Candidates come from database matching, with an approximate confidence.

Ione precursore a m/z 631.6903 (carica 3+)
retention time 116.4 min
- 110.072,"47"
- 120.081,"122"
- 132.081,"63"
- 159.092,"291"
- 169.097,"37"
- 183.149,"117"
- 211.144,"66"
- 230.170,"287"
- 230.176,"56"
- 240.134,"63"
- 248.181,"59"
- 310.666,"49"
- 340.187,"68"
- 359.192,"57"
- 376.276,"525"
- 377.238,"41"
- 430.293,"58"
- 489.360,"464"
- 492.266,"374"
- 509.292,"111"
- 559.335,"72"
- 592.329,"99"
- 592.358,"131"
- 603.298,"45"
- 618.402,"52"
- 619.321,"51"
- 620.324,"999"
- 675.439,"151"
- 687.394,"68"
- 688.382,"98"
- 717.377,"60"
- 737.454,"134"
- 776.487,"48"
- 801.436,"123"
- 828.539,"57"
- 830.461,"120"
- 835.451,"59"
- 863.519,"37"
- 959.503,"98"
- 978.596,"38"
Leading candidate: (+229.16)-FDQPLEASTWLK(+229.16), 99%
Modified residues: a TMT 6/10/11-plex tag on the N-terminus and a TMT 6/10/11-plex tag on K12
Formula: C83[13C]8H139N17[15N]2O24
Calculated mass: 1892.0449 Da
Mass error: +2.2 ppm
Intensity explained: 73%
Cleavages seen: 11 of 11
From protein: Small ribosomal subunit protein mS29 (DAP3, P51398)
Position in protein: 178-189
Protein's organism: Homo sapiens
Order not shown by the fragments: none
Ion assignments:
| m/z | ion |
|---|---|
| 120.081 | immonium F |
| 159.092 | immonium W |
| 183.149 | int PL-CO |
| 211.144 | int PL |
| 230.170 | whole tag |
| 340.187 | int PLE |
| 376.276 | y1 |
| 377.238 | b1 |
| 489.360 | y2 |
| 492.266 | b2 |
| 592.329 | a3 |
| 603.298 | b3-NH3 |
| 620.324 | b3 |
| 675.439 | y3 |
| 717.377 | b4 |
| 776.487 | y4 |
| 830.461 | b5 |
| 863.519 | y5 |
| 959.503 | b6 |

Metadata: Organism: Homo sapiens. Sample details: run type: fraction series; material: cells; fraction: 6. The digesting enzyme was trypsin. Mass spectrometer Q Exactive HF, fragmentation HCD.